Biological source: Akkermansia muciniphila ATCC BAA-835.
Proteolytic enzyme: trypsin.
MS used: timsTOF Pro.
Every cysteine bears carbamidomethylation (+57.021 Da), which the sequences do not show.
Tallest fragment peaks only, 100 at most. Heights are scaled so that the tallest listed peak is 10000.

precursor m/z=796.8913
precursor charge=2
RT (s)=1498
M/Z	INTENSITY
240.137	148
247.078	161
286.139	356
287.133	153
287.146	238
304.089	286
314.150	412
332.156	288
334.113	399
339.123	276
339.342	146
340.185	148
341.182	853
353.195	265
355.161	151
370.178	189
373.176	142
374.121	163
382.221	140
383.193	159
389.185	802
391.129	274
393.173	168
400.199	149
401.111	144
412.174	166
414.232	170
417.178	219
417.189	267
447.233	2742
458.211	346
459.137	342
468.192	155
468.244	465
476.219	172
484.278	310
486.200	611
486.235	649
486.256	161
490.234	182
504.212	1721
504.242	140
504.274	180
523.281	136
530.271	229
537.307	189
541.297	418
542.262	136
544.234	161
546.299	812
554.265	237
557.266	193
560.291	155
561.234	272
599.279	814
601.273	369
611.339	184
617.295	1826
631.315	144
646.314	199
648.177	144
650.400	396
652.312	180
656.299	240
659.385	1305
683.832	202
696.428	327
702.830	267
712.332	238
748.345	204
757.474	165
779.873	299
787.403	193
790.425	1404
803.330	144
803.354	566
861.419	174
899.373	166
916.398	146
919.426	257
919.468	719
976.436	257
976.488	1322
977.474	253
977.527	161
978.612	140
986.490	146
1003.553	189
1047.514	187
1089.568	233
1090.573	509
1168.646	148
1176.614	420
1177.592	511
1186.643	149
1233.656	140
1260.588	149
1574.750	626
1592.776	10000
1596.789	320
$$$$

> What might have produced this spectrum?
IGDMSLGEMLVNWK 99%

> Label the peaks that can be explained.
prec (1592.776), y3 (447.233), b6 (617.295), b5 (504.212), y6 (790.425), y8 (976.488), y5 (659.385), b6-18 (599.279), y4 (546.299), a4 (389.185), y7 (919.468), b5-18 (486.200), b8 (803.354), y10 (1176.614), b3 (286.139), int(GDMS) (391.129), y12-18(2+) (702.830), b7-18 (656.299), y9 (1089.568), b4 (417.178), a5 (476.219), int(VNW) (400.199), b12 (1260.588), b9-18 (916.398)